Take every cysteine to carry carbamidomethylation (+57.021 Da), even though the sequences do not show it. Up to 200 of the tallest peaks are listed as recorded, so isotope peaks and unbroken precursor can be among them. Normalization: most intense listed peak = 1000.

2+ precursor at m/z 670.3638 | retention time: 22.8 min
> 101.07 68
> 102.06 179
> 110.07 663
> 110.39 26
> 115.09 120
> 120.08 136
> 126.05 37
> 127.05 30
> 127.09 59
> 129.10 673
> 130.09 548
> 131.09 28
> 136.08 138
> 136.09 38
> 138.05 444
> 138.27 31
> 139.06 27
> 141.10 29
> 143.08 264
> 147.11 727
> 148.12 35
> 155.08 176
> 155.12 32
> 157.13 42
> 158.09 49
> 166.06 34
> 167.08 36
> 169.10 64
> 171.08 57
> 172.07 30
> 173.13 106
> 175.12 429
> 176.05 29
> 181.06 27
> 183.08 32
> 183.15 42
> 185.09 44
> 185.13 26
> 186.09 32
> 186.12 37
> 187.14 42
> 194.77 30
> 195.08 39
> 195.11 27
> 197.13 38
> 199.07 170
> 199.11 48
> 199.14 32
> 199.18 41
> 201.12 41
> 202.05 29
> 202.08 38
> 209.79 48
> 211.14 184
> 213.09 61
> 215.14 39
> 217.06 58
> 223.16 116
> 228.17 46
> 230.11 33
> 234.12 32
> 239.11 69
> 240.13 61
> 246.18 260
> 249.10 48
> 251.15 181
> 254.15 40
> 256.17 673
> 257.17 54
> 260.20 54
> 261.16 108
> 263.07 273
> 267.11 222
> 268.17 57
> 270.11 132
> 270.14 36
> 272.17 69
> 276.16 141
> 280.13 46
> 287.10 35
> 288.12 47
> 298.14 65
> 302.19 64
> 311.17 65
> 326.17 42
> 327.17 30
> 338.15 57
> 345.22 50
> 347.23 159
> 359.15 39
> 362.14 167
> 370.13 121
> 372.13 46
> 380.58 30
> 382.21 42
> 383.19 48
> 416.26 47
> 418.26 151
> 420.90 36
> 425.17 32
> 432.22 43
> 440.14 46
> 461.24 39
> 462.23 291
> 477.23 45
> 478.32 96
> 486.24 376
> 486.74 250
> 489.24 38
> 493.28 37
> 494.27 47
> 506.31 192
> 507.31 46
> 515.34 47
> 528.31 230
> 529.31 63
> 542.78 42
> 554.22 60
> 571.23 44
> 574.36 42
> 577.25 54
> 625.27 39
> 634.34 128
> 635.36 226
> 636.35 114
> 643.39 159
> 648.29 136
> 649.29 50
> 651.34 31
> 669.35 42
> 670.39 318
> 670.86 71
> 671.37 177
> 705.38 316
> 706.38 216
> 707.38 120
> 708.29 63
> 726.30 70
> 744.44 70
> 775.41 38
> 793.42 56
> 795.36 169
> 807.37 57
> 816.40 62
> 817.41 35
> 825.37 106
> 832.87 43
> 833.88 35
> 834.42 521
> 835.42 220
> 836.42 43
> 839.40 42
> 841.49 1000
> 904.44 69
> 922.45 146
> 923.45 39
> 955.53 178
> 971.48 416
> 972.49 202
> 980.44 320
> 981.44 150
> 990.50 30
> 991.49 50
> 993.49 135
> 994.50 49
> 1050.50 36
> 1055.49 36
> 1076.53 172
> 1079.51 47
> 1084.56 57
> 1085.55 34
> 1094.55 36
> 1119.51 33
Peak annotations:
m/z 102.06: imm. E
m/z 110.07: imm. H
m/z 115.09: a2
m/z 129.10: y1-H2O
m/z 130.09: y1-NH3
m/z 131.09: y1-NH3 M+1
m/z 143.08: b2
m/z 147.11: y1
m/z 148.12: y1 M+1
m/z 157.13: int. AL-CO
m/z 173.13: int. TV-CO
m/z 185.13: int. AL
m/z 201.12: int. TV
m/z 223.16: int. LH-CO
m/z 228.17: a3
m/z 239.11: int. HE-CO
m/z 246.18: y2
m/z 249.10: int. HE-H2O
m/z 251.15: int. LH
m/z 256.17: b3
m/z 257.17: b3 M+1
m/z 267.11: int. HE
m/z 270.11: int. EAS-H2O
m/z 288.12: int. EAS
m/z 338.15: int. HEA
m/z 347.23: y3
m/z 359.15: int. ASEA
m/z 418.26: y4
m/z 477.23: y9-H2O++
m/z 478.32: a5
m/z 486.24: y9++
m/z 486.74: y9++ M+1
m/z 493.28: int. LLHE
m/z 506.31: b5
m/z 507.31: b5 M+1
m/z 542.78: y10++
m/z 634.34: y6
m/z 635.36: b6
m/z 705.38: y7
m/z 706.38: y7 M+1
m/z 707.38: y7 M+2
m/z 775.41: b8-H2O
m/z 793.42: b8
m/z 816.40: y8-H2O
m/z 817.41: y8-H2O M+1
m/z 834.42: y8
m/z 835.42: y8 M+1
m/z 836.42: y8 M+2
m/z 904.44: b9-H2O
m/z 922.45: b9
m/z 971.48: y9
m/z 972.49: y9 M+1
m/z 993.49: b10
m/z 994.50: b10 M+1
m/z 1076.53: b11-H2O
m/z 1084.56: y10
m/z 1094.55: b11
Proposed peptide: AALLHEASEATVK
Assignment confidence: firm, 99%
Lower-ranked matches: -
Chemical formula: C58H98N16O20
Monoisotopic mass: 1338.7143 Da
Intensity explained: 51%
Backbone bonds with an ion: 11 of 12
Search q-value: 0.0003
Protein match: Transketolase-like pyrimidine-binding domain-containing protein (PTTT1_LOCUS10508, A0A8J9SH34)
Residues: 613-625

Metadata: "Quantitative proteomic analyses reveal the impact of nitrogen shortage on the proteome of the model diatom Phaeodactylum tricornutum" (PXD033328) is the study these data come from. Species: Phaeodactylum tricornutum. The sample: strain: Pt1 CCMP2561; material: cells; time: 7 days. Protein cleavage by trypsin. The fragmentation method was HCD, and the measurements were made on Q Exactive HF.